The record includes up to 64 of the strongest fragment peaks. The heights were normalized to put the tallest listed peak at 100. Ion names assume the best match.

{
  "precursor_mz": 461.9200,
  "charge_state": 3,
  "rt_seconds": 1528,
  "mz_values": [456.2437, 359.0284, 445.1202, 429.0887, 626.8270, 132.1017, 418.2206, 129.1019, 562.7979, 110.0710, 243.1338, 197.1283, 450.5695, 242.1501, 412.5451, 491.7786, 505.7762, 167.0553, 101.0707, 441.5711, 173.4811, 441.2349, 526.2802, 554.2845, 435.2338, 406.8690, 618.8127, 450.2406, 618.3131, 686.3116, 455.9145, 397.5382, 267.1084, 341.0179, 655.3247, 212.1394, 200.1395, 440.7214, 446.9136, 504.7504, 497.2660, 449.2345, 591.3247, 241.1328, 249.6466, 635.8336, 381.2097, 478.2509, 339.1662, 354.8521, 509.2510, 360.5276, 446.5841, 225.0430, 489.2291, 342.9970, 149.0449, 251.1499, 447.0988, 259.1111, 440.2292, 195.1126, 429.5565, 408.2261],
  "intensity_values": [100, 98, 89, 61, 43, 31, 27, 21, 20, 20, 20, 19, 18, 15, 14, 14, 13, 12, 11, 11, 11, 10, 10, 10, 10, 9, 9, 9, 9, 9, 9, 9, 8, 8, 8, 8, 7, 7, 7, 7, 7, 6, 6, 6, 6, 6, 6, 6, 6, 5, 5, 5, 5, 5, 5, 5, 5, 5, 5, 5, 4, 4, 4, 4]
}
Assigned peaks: {"132.10": "y_1 +L", "195.11": "b_3++ +KM[+15.9949]I", "526.28": "b_4 +H", "655.32": "b_5 +E", "449.23": "b_7++ +KN", "505.78": "b_8++ +I", "562.80": "b_9++ +N", "626.83": "b_10++ +Q", "242.15": "y_2-H2O", "243.13": "y_2-NH3", "212.14": "b_2-CH4SO", "259.11": "b_2-NH3", "509.25": "b_4-NH3", "591.32": "b_5-CH4SO", "440.23": "b_7-H2O++", "440.72": "b_7-NH3++", "497.27": "b_8-NH3++", "554.28": "b_9-NH3++", "618.31": "b_10-NH3++", "455.91": "prec-H2O+++", "456.24": "prec-NH3+++", "101.07": "imm. Q", "110.07": "imm. H", "618.81": "b_10-NH3++ isotope"}
ID: KM[+15.9949]IHEKNINQL, near certain
Modified residues: oxidation on M2; Theoretical neutral mass: 1382.7340 Da; Precursor mass error: +3.0 ppm; Bond coverage: 7 of 10; Source protein: Tuftelin (TUFT1, Q9NNX1); Observed mass: 1382.738 Da; Residues whose order the peaks leave open: K1-I3, K6-N7

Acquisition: Sample species: Homo sapiens. The sample: run type: fraction series; strain: SK-N-MC expressing HLA-A*02:01; material: cells; health: Ewing sarcoma; treatment: interferon gamma; dose: 100 IU/mL; time: 24 h; extract: HLA class I peptides (bb7.2 immunoprecipitation); fraction: 4. The peptides were measured without protease digestion. Spectra from Orbitrap Fusion, fragmentation method HCD.